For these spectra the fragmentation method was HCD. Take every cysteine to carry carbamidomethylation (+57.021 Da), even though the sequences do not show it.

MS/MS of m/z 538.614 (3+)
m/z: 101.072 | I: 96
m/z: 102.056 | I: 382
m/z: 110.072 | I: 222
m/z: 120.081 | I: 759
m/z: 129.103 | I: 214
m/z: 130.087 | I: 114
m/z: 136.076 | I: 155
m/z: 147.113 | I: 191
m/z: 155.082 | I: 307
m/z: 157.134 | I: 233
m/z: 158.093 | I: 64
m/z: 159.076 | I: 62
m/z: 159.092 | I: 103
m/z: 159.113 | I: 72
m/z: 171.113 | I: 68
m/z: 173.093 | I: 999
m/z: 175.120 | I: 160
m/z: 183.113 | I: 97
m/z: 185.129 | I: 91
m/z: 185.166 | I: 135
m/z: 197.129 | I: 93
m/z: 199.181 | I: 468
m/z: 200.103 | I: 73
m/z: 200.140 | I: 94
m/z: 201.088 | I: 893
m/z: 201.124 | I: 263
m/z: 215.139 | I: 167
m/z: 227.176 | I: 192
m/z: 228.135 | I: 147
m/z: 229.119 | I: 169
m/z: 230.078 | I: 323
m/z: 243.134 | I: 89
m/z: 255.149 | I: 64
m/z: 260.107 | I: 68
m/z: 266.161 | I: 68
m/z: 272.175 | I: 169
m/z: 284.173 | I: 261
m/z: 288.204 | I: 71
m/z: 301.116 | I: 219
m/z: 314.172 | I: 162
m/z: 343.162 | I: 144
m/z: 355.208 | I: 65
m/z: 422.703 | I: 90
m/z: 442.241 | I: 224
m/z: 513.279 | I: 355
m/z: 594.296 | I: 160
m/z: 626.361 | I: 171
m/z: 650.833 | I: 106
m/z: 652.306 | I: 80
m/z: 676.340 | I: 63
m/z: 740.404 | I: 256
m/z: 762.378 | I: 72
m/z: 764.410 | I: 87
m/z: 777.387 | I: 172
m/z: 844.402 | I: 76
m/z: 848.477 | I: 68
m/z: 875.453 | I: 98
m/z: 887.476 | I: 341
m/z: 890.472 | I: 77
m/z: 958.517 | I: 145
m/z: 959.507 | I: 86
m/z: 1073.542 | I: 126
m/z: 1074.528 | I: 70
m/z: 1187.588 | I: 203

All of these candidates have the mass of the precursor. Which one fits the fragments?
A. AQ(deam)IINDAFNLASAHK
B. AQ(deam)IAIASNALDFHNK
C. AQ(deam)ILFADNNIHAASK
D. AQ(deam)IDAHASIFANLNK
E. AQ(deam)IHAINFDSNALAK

Chosen: A (AQ(deam)IINDAFNLASAHK).

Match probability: 99%
Peak labels: 147.11 y1; 284.17 y2; 355.21 y3; 442.24 y4; 513.28 y5; 626.36 y6; 740.40 y7; 887.48 y8; 958.52 y9; 1073.54 y10; 1187.59 y11; 594.30 y11^2+; 650.83 y12^2+; 201.09 b2; 314.17 b3; 129.10 y1-H2O; 130.09 y1-NH3; 266.16 y2-H2O; 173.09 a2; 157.13 internal LA-CO; 159.08 internal AS; 185.13 internal LA; 199.18 internal II-CO; 200.14 internal IN-CO; 215.14 internal Q(deam)I-CO; 227.18 internal II; 228.14 internal IN; 230.08 internal ND; 243.13 internal Q(deam)I; 301.12 internal NDA; 343.16 internal IND; 110.07 Imm-H; 120.08 Imm-F